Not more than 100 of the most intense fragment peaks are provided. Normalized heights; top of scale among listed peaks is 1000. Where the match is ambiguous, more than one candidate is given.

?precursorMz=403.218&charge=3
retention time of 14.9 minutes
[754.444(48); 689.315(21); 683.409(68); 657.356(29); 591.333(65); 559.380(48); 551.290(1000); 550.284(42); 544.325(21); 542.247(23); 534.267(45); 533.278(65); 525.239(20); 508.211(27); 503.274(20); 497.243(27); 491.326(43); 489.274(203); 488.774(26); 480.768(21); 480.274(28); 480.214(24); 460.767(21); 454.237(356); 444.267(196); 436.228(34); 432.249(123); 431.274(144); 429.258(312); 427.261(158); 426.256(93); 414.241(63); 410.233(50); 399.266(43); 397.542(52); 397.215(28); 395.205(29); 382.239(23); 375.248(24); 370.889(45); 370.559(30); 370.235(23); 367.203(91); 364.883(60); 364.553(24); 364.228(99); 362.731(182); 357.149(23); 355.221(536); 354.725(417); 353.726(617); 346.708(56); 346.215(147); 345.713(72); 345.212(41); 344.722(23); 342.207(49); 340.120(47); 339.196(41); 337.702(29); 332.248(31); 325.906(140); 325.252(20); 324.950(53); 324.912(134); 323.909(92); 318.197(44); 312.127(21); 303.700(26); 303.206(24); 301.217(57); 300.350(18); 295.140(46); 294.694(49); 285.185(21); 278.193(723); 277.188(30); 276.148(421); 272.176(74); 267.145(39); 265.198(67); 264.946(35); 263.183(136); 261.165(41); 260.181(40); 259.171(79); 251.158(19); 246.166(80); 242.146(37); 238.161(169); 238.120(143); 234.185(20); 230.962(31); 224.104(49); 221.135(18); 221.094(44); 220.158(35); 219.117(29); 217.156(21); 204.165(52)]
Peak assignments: y2 at 238.161 | y3 at 367.203 | y4 at 454.237 | y5 at 551.290 | y5^2 at 276.148 | y6 at 683.409 | y6^2 at 342.207 | y7 at 754.444 | y8^2 at 426.256 | b3 at 357.149 | b5 at 525.239 | b6 at 657.356 | y2-17 at 221.135 | y4-18 at 436.228 | y5-18 at 533.278 | y5-17 at 534.267 | y5-18^2 at 267.145 | y9-98^2 at 460.767 | y10-98^2 at 489.274 | b3-98 at 259.171 | b3-17 at 340.120 | b5-98 at 427.261 | b5-17 at 508.211 | b6-98 at 559.380 | a5 at 497.243 | p-98^3 at 370.559 | p-18^3 at 397.215 | p-17^3 at 397.542 | internal PAK(+4) at 301.217
Top candidate: K(+4)GS(ph)PAK(+4)PSEGR(+6), 99%
PTMs: a SILAC label on K1, phosphorylation on S3, a SILAC label on K6 and a heavy SILAC label on R11 | Elemental formula: C40[13C]6H73[2H]8N16O19P | Matched intensity: 35% | Bonds covered: 7 of 10 | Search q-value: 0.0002 | Protein match: Isoform 2 of NADH dehydrogenase [ubiquinone] flavoprotein 3, mitochondrial (NDUFV3, P56181-2) | Position in protein: 230-240 | Taxon: Homo sapiens | Precursor neutral mass: 1206.632 Da | Stretches of unproven order: K1-S3, G10-R11

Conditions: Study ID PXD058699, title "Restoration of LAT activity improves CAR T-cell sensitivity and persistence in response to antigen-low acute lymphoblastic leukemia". The sample material stems from Homo sapiens. Experimental condition: strain: Jurkat (CD22BBz CAR clone) co-incubated with NALM6; material: cells; time: 15 min co-incubation; extract: phosphopeptides (TiO2 and Fe-NTA enrichment); fraction: high pH fraction 11. Proteins were subjected to digestion with trypsin. The instrument was Q Exactive HF-X, and the fragmentation method was HCD.